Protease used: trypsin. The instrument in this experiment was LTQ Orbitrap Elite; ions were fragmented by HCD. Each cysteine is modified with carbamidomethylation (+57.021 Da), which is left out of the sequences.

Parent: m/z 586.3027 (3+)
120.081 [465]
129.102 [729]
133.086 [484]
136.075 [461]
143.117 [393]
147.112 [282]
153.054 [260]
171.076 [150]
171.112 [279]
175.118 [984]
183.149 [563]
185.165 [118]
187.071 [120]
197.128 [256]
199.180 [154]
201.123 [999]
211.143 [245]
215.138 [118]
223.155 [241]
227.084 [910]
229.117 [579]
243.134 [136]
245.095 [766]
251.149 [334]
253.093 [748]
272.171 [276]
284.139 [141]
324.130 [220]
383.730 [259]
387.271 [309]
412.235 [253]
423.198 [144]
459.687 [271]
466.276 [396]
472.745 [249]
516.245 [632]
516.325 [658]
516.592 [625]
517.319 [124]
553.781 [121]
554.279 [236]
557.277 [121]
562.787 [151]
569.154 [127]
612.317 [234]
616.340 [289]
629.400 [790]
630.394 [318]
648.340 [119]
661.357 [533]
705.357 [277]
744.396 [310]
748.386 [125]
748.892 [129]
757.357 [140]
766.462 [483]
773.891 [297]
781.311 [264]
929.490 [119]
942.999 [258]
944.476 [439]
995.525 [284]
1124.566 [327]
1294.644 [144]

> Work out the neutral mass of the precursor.
Applying (m/z − 1.00728) × 3 yields 1755.886 Da.

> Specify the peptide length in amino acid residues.
It has 15 residues.

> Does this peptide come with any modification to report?
No modifications to list.

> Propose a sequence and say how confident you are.
#1 PLHDAVENDHLEIVR (0.99)

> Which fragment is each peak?
175.12 [y1], 183.15 [a2], 211.14 [b2], 324.13 [internal-HDA], 383.73 [y6^2], 387.27 [y3], 423.20 [internal-HDAV], 553.78 [y9-H2O^2], 554.28 [y9-NH3^2], 562.79 [y9^2], 612.32 [y10^2], 629.40 [y5], 705.36 [y12^2], 766.46 [y6], 773.89 [y13^2], 995.53 [y8], 1124.57 [y9]